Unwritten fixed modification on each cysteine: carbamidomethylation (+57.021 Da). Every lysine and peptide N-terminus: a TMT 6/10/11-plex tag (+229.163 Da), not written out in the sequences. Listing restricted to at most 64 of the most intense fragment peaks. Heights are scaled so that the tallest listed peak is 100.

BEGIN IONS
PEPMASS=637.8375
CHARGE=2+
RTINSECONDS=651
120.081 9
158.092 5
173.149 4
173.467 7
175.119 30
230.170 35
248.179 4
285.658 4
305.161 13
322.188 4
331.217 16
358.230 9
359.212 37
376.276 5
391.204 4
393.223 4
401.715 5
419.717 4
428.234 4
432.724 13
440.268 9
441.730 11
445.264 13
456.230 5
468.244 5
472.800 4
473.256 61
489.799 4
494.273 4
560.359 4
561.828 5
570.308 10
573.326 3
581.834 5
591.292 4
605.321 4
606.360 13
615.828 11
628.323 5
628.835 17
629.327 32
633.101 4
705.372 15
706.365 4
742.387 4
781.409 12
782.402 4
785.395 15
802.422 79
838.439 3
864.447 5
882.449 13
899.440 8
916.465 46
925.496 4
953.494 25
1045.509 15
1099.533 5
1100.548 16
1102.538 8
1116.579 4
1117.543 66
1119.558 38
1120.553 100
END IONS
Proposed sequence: ENPPNTAFR - 99%
PTMs: only the fixed ones
Chemical formula: C53[13C]4H88N15[15N]O17
Theoretical neutral mass: 1273.6618 Da
Mass error: -1.1 ppm
Share of listed intensity explained: 58%
Cleavages seen: 7 of 8
Marked peaks:
mz,ion
120.081,Imm-F
158.092,y1-NH3
175.119,y1
230.170,intact tag
305.161,y2-NH3
322.188,y2
331.217,a1
359.212,b1
393.223,y3
401.715,y7++
445.264,a2
456.230,b2-NH3
473.256,b2
494.273,y4
570.308,b3
591.292,y5-NH3
628.835,parent-H2O++
629.327,parent-NH3++
705.372,y6
781.409,b5
785.395,y7-NH3
802.422,y7
864.447,b6-H2O
882.449,b6
899.440,y8-NH3
916.465,y8
925.496,a7
953.494,b7
1100.548,b8

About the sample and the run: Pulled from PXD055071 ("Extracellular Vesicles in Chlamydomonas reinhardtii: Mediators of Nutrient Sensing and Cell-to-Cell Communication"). In terms of species, the sample is from Chlamydomonas reinhardtii. Conditions of this sample: material: extracellular vesicles from culture medium. The sample was digested using trypsin. How were the spectra acquired? On Orbitrap Fusion, using HCD.